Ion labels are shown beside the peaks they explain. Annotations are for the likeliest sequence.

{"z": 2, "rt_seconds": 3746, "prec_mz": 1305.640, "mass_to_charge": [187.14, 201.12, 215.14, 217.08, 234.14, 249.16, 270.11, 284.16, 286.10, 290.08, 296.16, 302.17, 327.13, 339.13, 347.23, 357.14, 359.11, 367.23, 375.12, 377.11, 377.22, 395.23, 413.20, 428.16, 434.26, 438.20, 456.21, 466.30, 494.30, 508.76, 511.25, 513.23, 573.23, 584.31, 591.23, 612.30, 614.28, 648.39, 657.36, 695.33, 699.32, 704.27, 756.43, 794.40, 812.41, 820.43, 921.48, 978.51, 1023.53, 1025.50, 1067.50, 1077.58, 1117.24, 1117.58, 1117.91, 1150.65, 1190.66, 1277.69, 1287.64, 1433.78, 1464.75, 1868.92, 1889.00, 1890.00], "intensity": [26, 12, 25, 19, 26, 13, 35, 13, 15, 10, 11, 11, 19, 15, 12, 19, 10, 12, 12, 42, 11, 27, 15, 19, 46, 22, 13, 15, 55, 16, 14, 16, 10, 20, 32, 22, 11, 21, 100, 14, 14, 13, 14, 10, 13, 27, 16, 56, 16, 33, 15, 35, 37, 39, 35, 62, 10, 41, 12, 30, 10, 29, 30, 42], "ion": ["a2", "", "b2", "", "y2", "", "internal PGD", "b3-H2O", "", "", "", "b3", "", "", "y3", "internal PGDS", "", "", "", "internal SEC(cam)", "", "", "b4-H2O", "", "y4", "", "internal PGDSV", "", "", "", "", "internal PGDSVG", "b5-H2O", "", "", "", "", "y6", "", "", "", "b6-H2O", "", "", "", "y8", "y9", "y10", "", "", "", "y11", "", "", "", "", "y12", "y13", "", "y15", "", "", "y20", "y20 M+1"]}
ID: TLSEC(cam)MPGDSVGVSIVGTGDTISLSK - near certain, 99%
Chemical formula: C108H184N28O42S2; Explained intensity: 42%; Bonds covered: 14 of 25; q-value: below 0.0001; Protein: Elongation factor Tu (LMXM_18_0740, E9ARL1); Residues: 278-303; Organism: Leishmania mexicana; Order not shown by the fragments: T1-L2, E4-M6, P7-V11, G12-V13, G19-D20, T21-I22, S25-K26

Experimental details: Biological source: Leishmania mexicana MHOM/GT/2001/U1103. The sample: strain: MHOM/GT/2001/U1103 Cas9 T7; material: flagellar skeletons (axonemes) of promastigotes; genotype: parental (Cas9 T7); extract: detergent- and salt-insoluble flagellar skeleton fraction. Peptides were produced with trypsin as the protease. The spectra come from Q Exactive, and fragmentation was by HCD.